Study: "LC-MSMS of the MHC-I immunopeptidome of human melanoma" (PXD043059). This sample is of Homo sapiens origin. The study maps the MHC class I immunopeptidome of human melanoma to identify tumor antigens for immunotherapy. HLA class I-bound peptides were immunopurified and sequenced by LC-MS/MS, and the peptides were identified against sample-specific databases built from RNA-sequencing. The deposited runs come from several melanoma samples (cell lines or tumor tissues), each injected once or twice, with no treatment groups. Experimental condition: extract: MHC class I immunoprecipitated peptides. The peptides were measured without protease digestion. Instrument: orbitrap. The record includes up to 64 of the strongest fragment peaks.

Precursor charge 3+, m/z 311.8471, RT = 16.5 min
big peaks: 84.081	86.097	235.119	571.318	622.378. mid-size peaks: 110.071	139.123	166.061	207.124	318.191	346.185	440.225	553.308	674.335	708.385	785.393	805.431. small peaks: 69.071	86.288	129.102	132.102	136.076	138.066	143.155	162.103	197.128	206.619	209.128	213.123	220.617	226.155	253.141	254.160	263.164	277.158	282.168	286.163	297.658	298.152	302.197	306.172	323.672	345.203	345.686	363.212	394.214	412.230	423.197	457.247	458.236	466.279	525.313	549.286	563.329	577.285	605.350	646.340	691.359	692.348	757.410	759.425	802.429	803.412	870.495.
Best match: KPHPRGEI
Conf.: 65%
Lower-ranked matches: KPHPGERL (10%); something unlisted (25%)
The evidence is split between these peptides.
Precursor neutral mass: 932.519 Da
Peak annotations (top candidate): immonium K-NH3 (84.081); immonium L/I (86.097); immonium H (110.071); y1 (132.102); b2-NH3 (209.128); b2 (226.155); y5-H2O^2 (277.158); y5^2 (286.163); p-NH3^3 (306.172); b3-H2O (345.203); y6-H2O^2 (345.686); b3-NH3 (346.185); b3 (363.212); y7-H2O^2 (394.214); PRGE internal (440.225); y5-H2O (553.308); y5 (571.318); PHPRGE internal (674.335); b7 (802.429); y7 (805.431)